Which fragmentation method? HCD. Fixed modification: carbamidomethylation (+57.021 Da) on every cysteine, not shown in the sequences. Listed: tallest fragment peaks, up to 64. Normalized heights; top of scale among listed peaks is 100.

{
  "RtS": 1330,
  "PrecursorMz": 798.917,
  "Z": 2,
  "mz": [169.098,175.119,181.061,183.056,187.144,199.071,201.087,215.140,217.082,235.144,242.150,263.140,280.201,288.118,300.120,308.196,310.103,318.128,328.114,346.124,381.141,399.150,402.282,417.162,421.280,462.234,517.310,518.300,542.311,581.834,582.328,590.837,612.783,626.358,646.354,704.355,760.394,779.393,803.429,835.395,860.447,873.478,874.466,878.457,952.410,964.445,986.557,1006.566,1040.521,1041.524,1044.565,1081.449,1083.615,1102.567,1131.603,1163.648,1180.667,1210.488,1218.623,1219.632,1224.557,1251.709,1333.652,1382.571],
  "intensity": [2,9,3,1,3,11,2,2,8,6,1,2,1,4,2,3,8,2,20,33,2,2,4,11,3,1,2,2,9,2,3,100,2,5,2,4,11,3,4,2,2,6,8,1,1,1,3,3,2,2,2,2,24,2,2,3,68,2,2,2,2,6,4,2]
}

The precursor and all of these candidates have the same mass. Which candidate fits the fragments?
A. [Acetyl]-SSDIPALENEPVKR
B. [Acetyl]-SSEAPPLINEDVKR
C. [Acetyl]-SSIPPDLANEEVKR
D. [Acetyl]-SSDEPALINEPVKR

B = [Acetyl]-SSEAPPLINEDVKR. b and y ion matches: 3 for A, 16 for B, 3 for C and 3 for D.

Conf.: 99%
Peak labels: {"175.119": "y1 +R", "402.282": "y3 +VK", "517.310": "y4 +D", "646.354": "y5 +E", "760.394": "y6 +N", "873.478": "y7 +I", "986.557": "y8 +L", "1083.615": "y9 +P", "542.311": "y9^2", "1180.667": "y10 +P", "590.837": "y10^2", "1251.709": "y11 +A", "626.358": "y11^2", "217.082": "b2 +[Acetyl]-SS", "346.124": "b3 +E", "417.162": "b4 +A", "1163.648": "y10-NH3", "581.834": "y10-H2O^2", "582.328": "y10-NH3^2", "199.071": "b2-H2O", "328.114": "b3-H2O", "399.150": "b4-H2O", "318.128": "a3", "169.098": "AP internal", "201.087": "EA internal", "288.118": "SEA internal", "308.196": "PPL internal", "421.280": "PPLI internal"}